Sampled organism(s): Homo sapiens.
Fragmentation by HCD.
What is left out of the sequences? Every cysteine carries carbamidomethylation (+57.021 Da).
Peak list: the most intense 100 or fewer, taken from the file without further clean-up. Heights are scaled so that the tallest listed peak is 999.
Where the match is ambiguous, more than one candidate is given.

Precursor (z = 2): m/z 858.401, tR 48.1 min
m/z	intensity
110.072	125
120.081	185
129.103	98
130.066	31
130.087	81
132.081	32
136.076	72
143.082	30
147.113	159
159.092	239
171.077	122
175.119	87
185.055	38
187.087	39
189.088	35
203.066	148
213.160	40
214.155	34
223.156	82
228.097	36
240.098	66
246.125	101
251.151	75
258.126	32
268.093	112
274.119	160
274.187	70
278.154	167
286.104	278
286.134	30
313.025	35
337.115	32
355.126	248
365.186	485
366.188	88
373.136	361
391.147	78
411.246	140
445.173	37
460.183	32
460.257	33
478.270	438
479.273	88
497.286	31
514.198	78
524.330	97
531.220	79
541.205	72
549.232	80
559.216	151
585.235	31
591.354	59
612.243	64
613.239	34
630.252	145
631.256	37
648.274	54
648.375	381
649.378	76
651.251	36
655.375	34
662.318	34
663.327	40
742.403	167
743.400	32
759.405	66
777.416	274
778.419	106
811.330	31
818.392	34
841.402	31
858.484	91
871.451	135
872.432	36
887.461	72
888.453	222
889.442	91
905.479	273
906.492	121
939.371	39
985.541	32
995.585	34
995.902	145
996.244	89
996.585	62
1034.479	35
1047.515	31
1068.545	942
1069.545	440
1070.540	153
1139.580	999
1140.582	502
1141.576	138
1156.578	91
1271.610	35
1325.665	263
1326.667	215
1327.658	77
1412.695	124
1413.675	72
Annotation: 147.113 (y1) | 278.154 (y2) | 365.186 (y3) | 478.270 (y4) | 591.354 (y5) | 648.375 (y6) | 777.416 (y7) | 905.479 (y8) | 1068.545 (y9) | 1139.580 (y10) | 1325.665 (y11) | 663.327 (y11 2+) | 1412.695 (y12) | 203.066 (b2) | 391.147 (b4) | 648.274 (b6) | 811.330 (b7) | 129.103 (y1-H2O) | 130.087 (y1-NH3) | 460.257 (y4-H2O) | 759.405 (y7-H2O) | 887.461 (y8-H2O) | 888.453 (y8-NH3) | 185.055 (b2-H2O) | 286.104 (b3-H2O) | 373.136 (b4-H2O) | 559.216 (b5-H2O) | 630.252 (b6-H2O) | 171.077 (internal-ST-H2O) | 189.088 (internal-ST) | 246.125 (internal-SW-CO) | 258.126 (internal-WA) | 274.119 (internal-SW) | 136.076 (imm Y) | 159.092 (imm W) | 366.188 (y3 iso1) | 479.273 (y4 iso1) | 631.256 (b6-H2O iso1) | 649.378 (y6 iso1) | 778.419 (y7 iso1) | 1069.545 (y9 iso1) | 1070.540 (y9 iso2) | 1140.582 (y10 iso1) | 1141.576 (y10 iso2) | 1326.667 (y11 iso1)
ID: DSTSWAYQEGILSMK - 0.99
Modifications: none
Calculated monoisotopic mass: 1714.7872 Da
Organism: Homo sapiens
Neutral mass: 1714.787 Da
Residues the ladder does not order: D1-S2